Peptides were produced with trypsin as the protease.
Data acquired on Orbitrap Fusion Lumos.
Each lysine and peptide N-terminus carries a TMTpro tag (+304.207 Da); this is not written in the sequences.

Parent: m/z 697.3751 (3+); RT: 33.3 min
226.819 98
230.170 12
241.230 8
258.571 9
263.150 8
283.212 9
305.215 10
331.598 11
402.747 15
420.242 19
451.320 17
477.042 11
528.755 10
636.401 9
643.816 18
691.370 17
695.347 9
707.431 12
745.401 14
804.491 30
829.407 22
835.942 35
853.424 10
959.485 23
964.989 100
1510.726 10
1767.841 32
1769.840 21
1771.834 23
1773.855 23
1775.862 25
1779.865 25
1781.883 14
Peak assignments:
- y1 +K, 451.32
- y3 +GQ, 636.40
- y4 +A, 707.43
- y5 +P, 804.49
- y5²⁺, 402.75
- y13²⁺, 835.94
- b1 +N(deam), 420.24
- b4 +STS, 695.35
- b6 +TG, 853.42
- b9²⁺ +YNR, 643.82
- parent-H2O³⁺, 691.37
- whole tag, 305.22
Top hit: N(deam)STSTGYNRPAGQK
Conf.: 99%
Runners-up: none
Formula: C76[13C]14H146N22[15N]4O30 | Calculated mass: 2089.1049 Da | Mass error: -0.7 ppm | Matched intensity: 28% | Cleavages seen: 7 of 13 | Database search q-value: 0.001 | Protein: Putative pilus assembly transmembrane protein (PilQ, Q6MRH2) | Protein positions: 450-463 | Taxon: Bdellovibrio bacteriovorus